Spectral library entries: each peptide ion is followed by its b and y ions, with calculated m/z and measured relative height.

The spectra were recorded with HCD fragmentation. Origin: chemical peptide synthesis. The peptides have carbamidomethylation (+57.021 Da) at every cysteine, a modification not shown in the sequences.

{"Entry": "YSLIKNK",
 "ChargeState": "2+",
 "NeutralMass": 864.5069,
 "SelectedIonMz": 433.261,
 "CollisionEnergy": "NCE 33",
 "peakList": [[147.113, 26, "y1"], [251.103, 39, "b2"], [261.156, 100, "y2"], [308.213, 9, "y5^2+"], [351.729, 22, "y6^2+"], [364.187, 4, "b3"], [389.251, 91, "y3"], [502.335, 74, "y4"], [615.419, 57, "y5"], [702.451, 96, "y6"]]}

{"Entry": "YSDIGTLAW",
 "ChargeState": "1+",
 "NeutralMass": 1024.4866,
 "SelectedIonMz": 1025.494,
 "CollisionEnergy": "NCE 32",
 "peakList": [[205.097, 19, "y1"], [251.103, 13, "b2"], [276.134, 47, "y2"], [366.130, 100, "b3"], [389.218, 9, "y3"], [479.214, 30, "b4"], [536.235, 11, "b5"], [547.287, 21, "y5"], [637.283, 23, "b6"], [750.367, 12, "b7"], [775.398, 8, "y7"], [821.404, 12, "b8"]]}

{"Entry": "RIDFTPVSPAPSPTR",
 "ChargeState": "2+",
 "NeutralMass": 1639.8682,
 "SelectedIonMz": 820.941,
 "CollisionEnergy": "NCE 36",
 "peakList": [[175.119, 36, "y1"], [270.192, 8, "b2"], [373.219, 12, "y3"], [385.219, 95, "b3"], [532.288, 11, "b4"], [557.304, 13, "y5"], [628.341, 3, "y6"], [633.336, 15, "b5"], [725.394, 19, "y7"], [812.426, 100, "y8"], [829.457, 8, "b7"], [911.495, 3, "y9"], [916.489, 13, "b8"], [1008.547, 45, "y10"], [1013.541, 3, "b9"], [1084.579, 22, "b10"], [1109.595, 13, "y11"], [1256.663, 50, "y12"], [1268.663, 10, "b12"], [1371.690, 12, "y13"], [1466.764, 3, "b14"], [1484.774, 11, "y14"]]}

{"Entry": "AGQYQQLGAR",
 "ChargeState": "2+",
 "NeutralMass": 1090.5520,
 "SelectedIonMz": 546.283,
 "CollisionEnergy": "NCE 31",
 "peakList": [[129.066, 18, "b2"], [175.119, 10, "y1"], [246.156, 7, "y2"], [257.124, 51, "b3"], [303.178, 51, "y3"], [416.262, 34, "y4"], [418.225, 9, "y7^2+"], [420.188, 15, "b4"], [482.254, 7, "y8^2+"], [510.765, 6, "y9^2+"], [544.320, 54, "y5"], [548.246, 5, "b5"], [672.379, 77, "y6"], [676.305, 5, "b6"], [835.442, 100, "y7"], [963.501, 6, "y8"]]}